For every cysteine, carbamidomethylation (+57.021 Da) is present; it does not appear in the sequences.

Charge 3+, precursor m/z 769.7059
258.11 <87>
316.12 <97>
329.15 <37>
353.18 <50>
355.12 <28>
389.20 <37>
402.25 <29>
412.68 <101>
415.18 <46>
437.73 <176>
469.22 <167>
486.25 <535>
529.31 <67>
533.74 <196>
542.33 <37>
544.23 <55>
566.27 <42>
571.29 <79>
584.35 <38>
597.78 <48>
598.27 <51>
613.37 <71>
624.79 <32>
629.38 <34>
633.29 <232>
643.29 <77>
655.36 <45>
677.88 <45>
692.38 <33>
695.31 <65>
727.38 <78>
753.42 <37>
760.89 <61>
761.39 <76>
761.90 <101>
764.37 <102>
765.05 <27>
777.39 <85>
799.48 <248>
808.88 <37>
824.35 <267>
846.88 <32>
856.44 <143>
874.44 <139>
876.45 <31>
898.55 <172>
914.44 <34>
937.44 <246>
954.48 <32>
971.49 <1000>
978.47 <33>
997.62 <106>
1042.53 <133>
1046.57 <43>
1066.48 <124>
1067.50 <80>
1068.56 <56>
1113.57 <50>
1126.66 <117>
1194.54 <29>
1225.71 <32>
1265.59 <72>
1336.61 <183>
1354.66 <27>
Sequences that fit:
* HAAQSAEEIEQAAPPPYDVAGR - 99%
Theoretical neutral mass: 2306.0927 Da; Precursor mass error: +1.4 ppm; Cleavages seen: 11 of 21; Protein's organism: Myxococcus xanthus; Neutral mass: 2306.096 Da; Order not shown by the fragments: H1-A6, P16-D18, V19-R22
Peak assignments:
402.25,y4
777.39,y7
389.20,y7^2
874.44,y8
437.73,y8^2
971.49,y9
486.25,y9^2
1042.53,y10
1113.57,y11
566.27,b6
695.31,b7
824.35,b8
412.68,b8^2
937.44,b9
469.22,b9^2
1066.48,b10
533.74,b10^2
1194.54,b11
597.78,b11^2
1265.59,b12
633.29,b12^2
1336.61,b13
856.44,y8-18
954.48,y9-17
258.11,internal EQ
329.15,internal EQA
598.27,b11^2 13C

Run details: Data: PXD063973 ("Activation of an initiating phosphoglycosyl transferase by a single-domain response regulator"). The sample under study is from Myxococcus xanthus DK 1622. Sample details: strain: DK1622 background; material: cells. Digest: trypsin. Data were collected with HCD fragmentation on Orbitrap Exploris 480.